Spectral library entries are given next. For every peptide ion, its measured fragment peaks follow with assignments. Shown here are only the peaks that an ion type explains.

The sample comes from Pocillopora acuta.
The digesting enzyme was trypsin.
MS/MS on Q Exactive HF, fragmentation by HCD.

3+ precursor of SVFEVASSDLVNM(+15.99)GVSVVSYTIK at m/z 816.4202
187.1085	33	b_2
226.1190	19	internal GVS-H2O
244.1302	19	internal GVS
334.1760	22	b_3
361.2427	17	y_3
376.1870	22	internal VFE
445.2055	20	b_4-H2O
463.2189	29	b_4
611.3432	32	y_5
710.4143	41	y_6
809.4708	17	y_7
896.5121	100	y_8
1035.5072	21	b_10
1052.5996	55	y_10
1199.6199	17	y_11
1313.6804	40	y_12
Estimated confidence: confident, 99%

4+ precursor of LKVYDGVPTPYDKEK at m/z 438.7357
129.1022	100	y_1-H2O
130.0862	13	y_1-NH3
136.0757	44	imm Y
147.1126	16	y_1
258.1447	6	y_2-H2O
326.5034	12	y_8+++
376.1483	5	internal PYD
381.1946	5	y_6-H2O++
390.2000	20	y_6++
404.2498	6	y_3
489.2503	10	y_8++
519.2737	8	y_4
633.2860	6	internal PYDKE
676.3704	14	b_6
682.3384	9	y_5
779.3921	50	y_6
880.4348	5	y_7
Estimated confidence: confident, 99%

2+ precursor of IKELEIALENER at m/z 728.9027
102.0553	57	imm E
175.1190	61	y_1
242.1867	37	b_2
314.1717	40	internal EIA
371.2332	37	b_3
547.2462	17	y_4
643.3084	19	y_5-NH3
660.3303	29	y_5
672.3644	44	y_11++
731.3682	73	y_6
844.4517	88	y_7
973.4979	65	y_8
1086.5804	64	y_9
1197.6029	17	y_10-H2O
1215.6223	100	y_10
Estimated confidence: confident, 99%